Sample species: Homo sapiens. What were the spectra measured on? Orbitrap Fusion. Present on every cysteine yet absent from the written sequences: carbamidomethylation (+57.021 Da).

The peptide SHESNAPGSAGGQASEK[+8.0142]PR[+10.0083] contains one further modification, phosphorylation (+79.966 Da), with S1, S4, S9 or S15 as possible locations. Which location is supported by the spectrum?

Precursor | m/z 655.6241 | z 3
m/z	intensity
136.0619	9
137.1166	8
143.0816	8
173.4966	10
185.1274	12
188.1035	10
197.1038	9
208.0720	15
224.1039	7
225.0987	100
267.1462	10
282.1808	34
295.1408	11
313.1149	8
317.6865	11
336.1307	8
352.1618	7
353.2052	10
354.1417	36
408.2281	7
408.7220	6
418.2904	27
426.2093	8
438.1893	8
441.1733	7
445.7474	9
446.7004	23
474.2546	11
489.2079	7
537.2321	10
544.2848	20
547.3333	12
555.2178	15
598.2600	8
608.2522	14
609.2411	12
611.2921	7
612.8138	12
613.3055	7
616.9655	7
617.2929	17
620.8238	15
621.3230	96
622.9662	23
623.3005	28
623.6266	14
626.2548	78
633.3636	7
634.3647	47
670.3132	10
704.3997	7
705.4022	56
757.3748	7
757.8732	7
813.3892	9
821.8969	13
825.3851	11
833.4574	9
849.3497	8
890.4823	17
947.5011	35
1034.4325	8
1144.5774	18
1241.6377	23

Supporting ion data: b5 at 555.2178, b6 at 626.2548 and y13²⁺ at 670.3132. Fit: S9, not S4. y5 at 634.3647, y6 at 705.4022 and y9 at 947.5011 can be matched with the modification on S9, but not with it on S15. b2 at 225.0987, b3 at 354.1417 and b6 at 626.2548 can be matched with the modification on S9, but not with it on S1. Result: site S9, SHESNAPGS[+79.9663]AGGQASEK[+8.0142]PR[+10.0083].

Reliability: 99%
What each peak is:
185.1274 y1
197.1038 a2
225.0987 b2
282.1808 y2
317.6865 y5²⁺
336.1307 b3-H2O
353.2052 y6²⁺
354.1417 b3
408.2281 y7-H2O²⁺
408.7220 y7-NH3²⁺
418.2904 y3
441.1733 b4
445.7474 y8²⁺
474.2546 y9²⁺
489.2079 b11-H3PO4²⁺
544.2848 y11-H3PO4²⁺
547.3333 y4
555.2178 b5
598.2600 a6
621.3230 y13-H3PO4²⁺
622.9662 prec-H3PO4³⁺
623.3005 prec-H3PO4³⁺ iso1
623.6266 prec-H3PO4³⁺ iso2
626.2548 b6
634.3647 y5
670.3132 y13²⁺
705.4022 y6
757.3748 y16-H3PO4²⁺
757.8732 y16-H3PO4²⁺ iso1
821.8969 y17-H3PO4²⁺
833.4574 y7
849.3497 b9-H3PO4
890.4823 y8
947.5011 y9
1034.4325 b12-H3PO4
1144.5774 y12-H3PO4
1241.6377 y13-H3PO4